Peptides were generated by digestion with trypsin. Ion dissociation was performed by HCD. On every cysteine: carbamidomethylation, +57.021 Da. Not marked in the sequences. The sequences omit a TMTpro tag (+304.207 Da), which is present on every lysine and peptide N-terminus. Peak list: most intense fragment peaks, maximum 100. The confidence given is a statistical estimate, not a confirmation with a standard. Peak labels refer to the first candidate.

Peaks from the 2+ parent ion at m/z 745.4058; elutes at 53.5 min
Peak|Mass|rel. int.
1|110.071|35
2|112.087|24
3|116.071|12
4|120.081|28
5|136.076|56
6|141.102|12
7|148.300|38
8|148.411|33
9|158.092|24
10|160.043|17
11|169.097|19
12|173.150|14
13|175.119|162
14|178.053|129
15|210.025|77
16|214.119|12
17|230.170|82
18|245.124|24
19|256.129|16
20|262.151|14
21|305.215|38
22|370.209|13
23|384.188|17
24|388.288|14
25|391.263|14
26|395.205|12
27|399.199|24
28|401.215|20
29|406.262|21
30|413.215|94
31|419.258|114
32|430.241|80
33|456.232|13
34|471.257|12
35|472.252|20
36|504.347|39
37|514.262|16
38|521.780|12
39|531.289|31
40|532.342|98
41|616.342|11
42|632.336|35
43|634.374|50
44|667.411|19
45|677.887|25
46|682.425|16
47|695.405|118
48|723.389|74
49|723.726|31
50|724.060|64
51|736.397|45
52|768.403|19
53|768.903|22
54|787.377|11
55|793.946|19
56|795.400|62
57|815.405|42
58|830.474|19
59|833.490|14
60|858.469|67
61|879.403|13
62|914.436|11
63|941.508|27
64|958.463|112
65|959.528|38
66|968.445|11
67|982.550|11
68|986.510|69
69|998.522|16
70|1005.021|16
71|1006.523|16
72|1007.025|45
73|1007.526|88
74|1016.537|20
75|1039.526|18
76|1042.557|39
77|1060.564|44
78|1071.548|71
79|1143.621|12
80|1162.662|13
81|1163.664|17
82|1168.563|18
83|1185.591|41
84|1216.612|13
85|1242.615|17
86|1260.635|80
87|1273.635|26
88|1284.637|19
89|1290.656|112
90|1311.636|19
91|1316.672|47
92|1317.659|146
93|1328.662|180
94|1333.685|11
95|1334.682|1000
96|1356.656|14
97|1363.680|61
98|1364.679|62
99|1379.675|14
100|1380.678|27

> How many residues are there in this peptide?
10 residues long.

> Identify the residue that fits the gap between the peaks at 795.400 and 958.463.
The difference is 163.063, which corresponds to tyrosine (Y), residue mass 163.063.

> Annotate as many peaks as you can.
y1 at 175.119 | y2 at 262.151 | y4 at 430.241 | y5 at 531.289 | y6 at 632.336 | y7 at 795.400 | y8 at 958.463 | y9 at 1071.548 | b1 at 419.258 | b2 at 532.342 | b3 at 695.405 | b4 at 858.469 | b6 at 1060.564 | y1-NH3 at 158.092 | y2-NH3 at 245.124 | y4-NH3 at 413.215 | y5-NH3 at 514.262 | b5-H2O at 941.508 | b6-H2O at 1042.557 | a1 at 391.263 | a2 at 504.347 | a3 at 667.411 | a4 at 830.474 | p-H2O 2+ at 736.397 | internal-PAS at 256.129 | R-NH3 immonium at 112.087 | Y immonium at 136.076 | cleaved tag at 305.215

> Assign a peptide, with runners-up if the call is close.
* NIYYTTPASR (confidence 99%)

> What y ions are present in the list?
y1, y2, y4, y5, y6, y7, y8 and y9.

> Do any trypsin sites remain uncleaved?
No missed sites.

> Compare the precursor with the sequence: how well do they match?
Computed m/z 745.4021, giving +4.9 ppm error.